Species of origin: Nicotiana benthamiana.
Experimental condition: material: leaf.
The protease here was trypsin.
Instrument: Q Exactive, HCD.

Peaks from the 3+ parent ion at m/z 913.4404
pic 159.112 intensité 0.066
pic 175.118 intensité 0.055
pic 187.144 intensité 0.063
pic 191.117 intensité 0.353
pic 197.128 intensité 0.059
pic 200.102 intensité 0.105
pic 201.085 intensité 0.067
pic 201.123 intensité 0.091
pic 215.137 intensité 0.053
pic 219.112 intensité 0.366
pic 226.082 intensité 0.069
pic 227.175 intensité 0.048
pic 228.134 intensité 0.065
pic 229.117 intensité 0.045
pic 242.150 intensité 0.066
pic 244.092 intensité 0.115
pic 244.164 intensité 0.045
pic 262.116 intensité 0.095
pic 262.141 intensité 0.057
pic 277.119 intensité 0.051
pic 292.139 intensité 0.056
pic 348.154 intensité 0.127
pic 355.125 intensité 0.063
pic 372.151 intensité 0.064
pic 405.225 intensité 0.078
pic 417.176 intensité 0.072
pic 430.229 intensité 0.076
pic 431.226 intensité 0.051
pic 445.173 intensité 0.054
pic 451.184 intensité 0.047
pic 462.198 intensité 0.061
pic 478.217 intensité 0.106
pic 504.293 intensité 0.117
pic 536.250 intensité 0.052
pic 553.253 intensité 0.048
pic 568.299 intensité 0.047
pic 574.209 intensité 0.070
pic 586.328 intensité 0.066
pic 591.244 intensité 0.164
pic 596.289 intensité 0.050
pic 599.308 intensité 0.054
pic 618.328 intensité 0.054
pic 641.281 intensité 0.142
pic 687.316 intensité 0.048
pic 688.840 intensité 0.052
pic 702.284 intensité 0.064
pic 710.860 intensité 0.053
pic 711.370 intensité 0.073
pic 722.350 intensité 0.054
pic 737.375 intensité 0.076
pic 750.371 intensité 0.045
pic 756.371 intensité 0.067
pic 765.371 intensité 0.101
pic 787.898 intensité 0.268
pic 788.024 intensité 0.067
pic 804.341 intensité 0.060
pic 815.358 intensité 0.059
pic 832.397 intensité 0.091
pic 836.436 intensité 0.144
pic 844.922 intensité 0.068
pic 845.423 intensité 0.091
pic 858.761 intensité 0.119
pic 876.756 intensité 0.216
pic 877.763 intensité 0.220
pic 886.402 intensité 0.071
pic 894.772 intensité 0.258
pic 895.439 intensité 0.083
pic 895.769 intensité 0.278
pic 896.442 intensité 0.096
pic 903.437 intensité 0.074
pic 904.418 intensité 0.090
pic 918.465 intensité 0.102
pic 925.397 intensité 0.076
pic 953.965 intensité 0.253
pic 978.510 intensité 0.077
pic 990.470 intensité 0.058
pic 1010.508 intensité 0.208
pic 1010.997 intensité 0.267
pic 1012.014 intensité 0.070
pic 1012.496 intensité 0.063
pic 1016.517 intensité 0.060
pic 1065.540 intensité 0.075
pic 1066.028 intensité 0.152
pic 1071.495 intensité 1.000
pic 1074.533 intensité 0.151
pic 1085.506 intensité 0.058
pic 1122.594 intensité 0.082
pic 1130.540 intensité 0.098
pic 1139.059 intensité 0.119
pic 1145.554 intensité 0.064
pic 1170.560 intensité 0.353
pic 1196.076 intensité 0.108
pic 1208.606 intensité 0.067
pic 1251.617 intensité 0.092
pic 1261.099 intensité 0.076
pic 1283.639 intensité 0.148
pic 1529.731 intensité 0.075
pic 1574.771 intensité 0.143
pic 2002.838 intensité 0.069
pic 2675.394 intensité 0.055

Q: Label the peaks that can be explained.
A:
m/z 191.12: a2
m/z 197.13: VP internal
m/z 201.09: AE internal
m/z 219.11: b2
m/z 226.08: EN-H2O internal
m/z 242.15: QL internal
m/z 244.09: EN internal
m/z 262.12: FN internal
m/z 262.14: y2
m/z 292.14: PGH internal
m/z 348.15: b3
m/z 372.15: NEQ internal
m/z 405.23: PGHI internal
m/z 431.23: PGLY internal
m/z 445.17: b4-NH3
m/z 462.20: b4
m/z 478.22: y4
m/z 504.29: PGHIV internal
m/z 536.25: y9++
m/z 574.21: b5-NH3
m/z 591.24: b5
m/z 641.28: y5
m/z 702.28: b6-NH3
m/z 710.86: y12++
m/z 787.90: y14++
m/z 804.34: y6
m/z 815.36: b7-NH3
m/z 832.40: b7
m/z 844.92: y15++
m/z 845.42: y15++ isotope
m/z 886.40: b8-NH3
m/z 903.44: b8
m/z 918.47: y16++
m/z 953.97: y17++
m/z 1010.51: y18++
m/z 1065.54: y19-H2O++
m/z 1066.03: y19-NH3++
m/z 1071.50: y9
m/z 1074.53: y19++
m/z 1130.54: y20-NH3++
m/z 1139.06: y20++
m/z 1170.56: y10
m/z 1196.08: y21++
m/z 1251.62: y22-H2O++
m/z 1283.64: y11
m/z 1574.77: y14

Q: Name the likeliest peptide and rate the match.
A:
  FAENEQLAFNPGHIVPGLYYSEDK	0.99

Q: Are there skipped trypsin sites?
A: It has none.